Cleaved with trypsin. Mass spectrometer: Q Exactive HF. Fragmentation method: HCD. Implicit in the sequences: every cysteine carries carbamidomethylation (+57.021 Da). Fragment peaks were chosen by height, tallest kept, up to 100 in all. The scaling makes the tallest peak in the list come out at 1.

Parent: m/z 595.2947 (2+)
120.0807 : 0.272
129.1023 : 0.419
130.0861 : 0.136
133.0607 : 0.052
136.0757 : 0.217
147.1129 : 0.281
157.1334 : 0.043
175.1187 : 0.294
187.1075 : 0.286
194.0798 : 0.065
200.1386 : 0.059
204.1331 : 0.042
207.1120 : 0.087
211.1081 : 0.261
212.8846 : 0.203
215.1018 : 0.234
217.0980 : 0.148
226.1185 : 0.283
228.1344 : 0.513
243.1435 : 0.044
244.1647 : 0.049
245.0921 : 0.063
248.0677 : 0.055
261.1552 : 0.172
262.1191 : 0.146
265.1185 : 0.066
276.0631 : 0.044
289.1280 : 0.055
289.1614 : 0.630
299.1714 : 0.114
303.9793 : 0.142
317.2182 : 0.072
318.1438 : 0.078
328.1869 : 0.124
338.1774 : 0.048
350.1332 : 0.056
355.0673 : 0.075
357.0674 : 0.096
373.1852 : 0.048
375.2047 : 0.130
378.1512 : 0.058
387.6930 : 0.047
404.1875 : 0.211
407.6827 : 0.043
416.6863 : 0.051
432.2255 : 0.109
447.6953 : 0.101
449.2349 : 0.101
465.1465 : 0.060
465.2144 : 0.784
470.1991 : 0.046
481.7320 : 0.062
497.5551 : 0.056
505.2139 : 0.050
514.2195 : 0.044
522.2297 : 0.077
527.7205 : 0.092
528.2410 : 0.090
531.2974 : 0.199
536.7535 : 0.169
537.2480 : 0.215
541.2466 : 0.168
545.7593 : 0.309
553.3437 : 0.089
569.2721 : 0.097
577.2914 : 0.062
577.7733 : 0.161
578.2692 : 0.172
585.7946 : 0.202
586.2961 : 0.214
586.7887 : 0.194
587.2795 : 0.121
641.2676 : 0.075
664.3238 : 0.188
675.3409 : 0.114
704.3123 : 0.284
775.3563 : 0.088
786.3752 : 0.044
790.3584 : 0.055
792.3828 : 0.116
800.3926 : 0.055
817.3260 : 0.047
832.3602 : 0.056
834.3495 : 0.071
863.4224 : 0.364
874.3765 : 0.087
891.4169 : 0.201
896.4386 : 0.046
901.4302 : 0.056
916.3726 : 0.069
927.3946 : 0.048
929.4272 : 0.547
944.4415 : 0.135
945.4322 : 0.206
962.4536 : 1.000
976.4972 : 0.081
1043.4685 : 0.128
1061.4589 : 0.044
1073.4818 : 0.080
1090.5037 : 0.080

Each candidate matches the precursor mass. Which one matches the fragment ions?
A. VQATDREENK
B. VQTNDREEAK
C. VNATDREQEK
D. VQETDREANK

Answer: A

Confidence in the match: very high, 99%
Fragment ions:
129.10  y1-H2O
130.09  y1-NH3
147.11  y1
200.14  a2
211.11  b2-NH3
228.13  b2
243.14  y2-H2O
261.16  y2
299.17  b3
338.18  y5 2+
373.19  int(TDR)
465.21  b8 2+
481.73  y8 2+
536.75  y9-H2O 2+
537.25  y9-NH3 2+
545.76  y9 2+
586.30  p-H2O 2+
586.79  p-NH3 2+
675.34  y5
790.36  y6
800.39  b7
874.38  y7-NH3
891.42  y7
929.43  b8
944.44  y8-H2O
945.43  y8-NH3
962.45  y8
1043.47  b9
1073.48  y9-NH3
1090.50  y9